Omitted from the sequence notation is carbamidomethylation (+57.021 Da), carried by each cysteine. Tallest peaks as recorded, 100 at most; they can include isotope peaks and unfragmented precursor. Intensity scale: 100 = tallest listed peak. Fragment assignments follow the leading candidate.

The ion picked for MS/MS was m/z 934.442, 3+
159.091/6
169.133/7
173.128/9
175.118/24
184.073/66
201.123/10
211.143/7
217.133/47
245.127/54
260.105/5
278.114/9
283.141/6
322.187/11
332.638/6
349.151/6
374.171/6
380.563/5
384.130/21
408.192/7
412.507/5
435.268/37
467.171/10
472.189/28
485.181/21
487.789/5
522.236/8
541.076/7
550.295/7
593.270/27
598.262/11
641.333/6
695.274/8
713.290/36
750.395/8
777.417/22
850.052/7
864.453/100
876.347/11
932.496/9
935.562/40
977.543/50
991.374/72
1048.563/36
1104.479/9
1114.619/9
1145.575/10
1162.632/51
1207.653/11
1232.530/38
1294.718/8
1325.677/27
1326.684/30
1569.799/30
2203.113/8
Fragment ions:
175.118  y1
322.187  y2
435.268  y3
550.295  y4
777.417  y6
864.453  y7
977.543  y8
1048.563  y9
1162.632  y10
1325.677  y11
1569.799  y13
384.130  b3
485.181  b4
598.262  b5
713.290  b6
876.347  b7
991.374  b8
1104.479  b9
1232.530  b10
1145.575  y10-NH3
467.171  b4-H2O
695.274  b6-H2O
173.128  internal IS-CO
201.123  internal IS
217.133  internal PF-CO
245.127  internal PF
278.114  internal YN
349.151  internal YNA
408.192  internal PFY
522.236  internal PFYN
593.270  internal PFYNA
1326.684  y11 isotope
Ranking:
#1 DMHTIDYDLQPFYNAISNLDIFR	almost certain
Mods: none; Chemical formula: C127H185N31O39S; Bonds covered: 18 of 22; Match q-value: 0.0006; Protein: Apolipoprotein B-100 (apoba, A0A1S3SQ44); Protein's organism: Salmo salar

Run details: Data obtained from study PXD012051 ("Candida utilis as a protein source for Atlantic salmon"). The origin of the sample is Salmo salar. The sample: material: blood plasma. The proteins underwent trypsin digestion. Instrument | Q Exactive.